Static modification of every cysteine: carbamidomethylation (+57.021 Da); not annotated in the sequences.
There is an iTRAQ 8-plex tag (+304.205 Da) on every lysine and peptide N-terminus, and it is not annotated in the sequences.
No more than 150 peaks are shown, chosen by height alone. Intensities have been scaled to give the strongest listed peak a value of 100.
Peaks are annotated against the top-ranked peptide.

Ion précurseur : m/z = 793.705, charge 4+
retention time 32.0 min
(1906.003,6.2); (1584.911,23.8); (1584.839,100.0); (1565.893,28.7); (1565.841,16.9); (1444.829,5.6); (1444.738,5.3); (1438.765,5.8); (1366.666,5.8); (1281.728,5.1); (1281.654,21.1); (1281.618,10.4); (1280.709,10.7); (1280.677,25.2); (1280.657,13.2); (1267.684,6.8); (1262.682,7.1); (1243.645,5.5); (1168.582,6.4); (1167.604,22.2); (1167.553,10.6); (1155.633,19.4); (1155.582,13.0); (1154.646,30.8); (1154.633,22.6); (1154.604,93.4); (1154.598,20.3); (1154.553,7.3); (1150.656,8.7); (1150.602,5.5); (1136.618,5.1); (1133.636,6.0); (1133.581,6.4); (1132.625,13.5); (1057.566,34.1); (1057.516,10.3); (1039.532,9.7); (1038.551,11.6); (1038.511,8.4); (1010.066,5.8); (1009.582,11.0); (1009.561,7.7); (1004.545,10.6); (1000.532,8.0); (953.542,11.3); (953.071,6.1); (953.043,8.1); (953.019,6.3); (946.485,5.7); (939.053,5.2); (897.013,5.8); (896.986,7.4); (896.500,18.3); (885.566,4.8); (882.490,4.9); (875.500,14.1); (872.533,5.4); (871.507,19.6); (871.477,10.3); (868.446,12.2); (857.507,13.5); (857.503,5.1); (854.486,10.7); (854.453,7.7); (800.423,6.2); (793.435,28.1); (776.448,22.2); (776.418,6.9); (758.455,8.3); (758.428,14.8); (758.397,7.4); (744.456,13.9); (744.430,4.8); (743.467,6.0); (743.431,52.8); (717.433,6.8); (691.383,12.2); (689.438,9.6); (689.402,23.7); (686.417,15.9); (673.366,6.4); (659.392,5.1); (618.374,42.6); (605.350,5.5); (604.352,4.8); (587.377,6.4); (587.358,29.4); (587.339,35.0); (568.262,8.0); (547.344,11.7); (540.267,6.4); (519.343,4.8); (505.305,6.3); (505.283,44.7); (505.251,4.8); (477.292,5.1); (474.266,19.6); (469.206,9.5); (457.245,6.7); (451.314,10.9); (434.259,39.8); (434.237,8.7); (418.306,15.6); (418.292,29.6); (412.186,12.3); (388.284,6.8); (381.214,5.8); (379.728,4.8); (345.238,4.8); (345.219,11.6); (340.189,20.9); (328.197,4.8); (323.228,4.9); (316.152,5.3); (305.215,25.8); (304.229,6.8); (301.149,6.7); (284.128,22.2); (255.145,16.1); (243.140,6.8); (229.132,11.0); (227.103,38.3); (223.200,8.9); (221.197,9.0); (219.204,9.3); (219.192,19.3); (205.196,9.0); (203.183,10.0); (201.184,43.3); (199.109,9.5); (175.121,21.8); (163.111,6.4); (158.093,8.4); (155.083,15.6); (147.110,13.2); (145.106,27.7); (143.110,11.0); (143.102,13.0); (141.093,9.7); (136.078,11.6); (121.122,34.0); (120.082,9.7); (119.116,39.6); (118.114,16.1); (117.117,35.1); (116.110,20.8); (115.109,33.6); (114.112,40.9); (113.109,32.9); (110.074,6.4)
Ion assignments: 113.109 reporter ion | 114.112 reporter ion | 115.109 reporter ion | 116.110 reporter ion | 117.117 reporter ion | 118.114 reporter ion | 119.116 reporter ion | 121.122 reporter ion | 158.093 y1-NH3 | 175.121 y1 | 229.132 y2-NH3 | 316.152 internal SVE | 328.197 y3-NH3 | 345.219 y3 | 434.259 b1 | 457.245 y4-NH3 | 469.206 internal PGEQG | 474.266 y4 | 477.292 a2 | 505.283 b2 | 587.358 y5 | 618.374 b3 | 686.417 y6 | 689.402 b4 | 743.431 y7 | 744.430 y7+i | 758.428 b5-H2O | 776.448 b5 | 854.486 y8-NH3 | 857.507 b6-H2O | 871.507 y8 | 875.500 b6 | 896.500 b11²⁺ | 953.043 b12²⁺ | 953.542 b12²⁺+i | 1000.532 y9 | 1004.545 b7 | 1009.582 b13²⁺ | 1039.532 y10-H2O | 1057.566 y10 | 1133.581 b8 | 1136.618 y11-H2O | 1154.604 y11 | 1267.684 y12 | 1565.893 b9
Putative peptide: EALASVEEKPEIIPGEQGVIEVAR
Match confidence: almost certain, 99%
Other contenders: none
PTMs: only the fixed ones; Molecular formula: C126[13C]14H235N35[15N]2O45; Calculated monoisotopic mass: 3170.7648 Da; Cleavages seen: 21 of 23; Protein match: 1-deoxy-D-xylulose-5-phosphate reductoisomerase (Ahy_B01g054838, A0A445AUD5); Protein's organism: Arachis hypogaea; Neutral mass: 3170.791 Da

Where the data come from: The analysed material came from Arachis hypogaea. Sample conditions: run type: fraction series; material: shell; extract: high-pH reversed-phase peptide fraction; itraq channels: mixed treatment conditions. Digest: trypsin. The peptides were measured on TripleTOF 5600.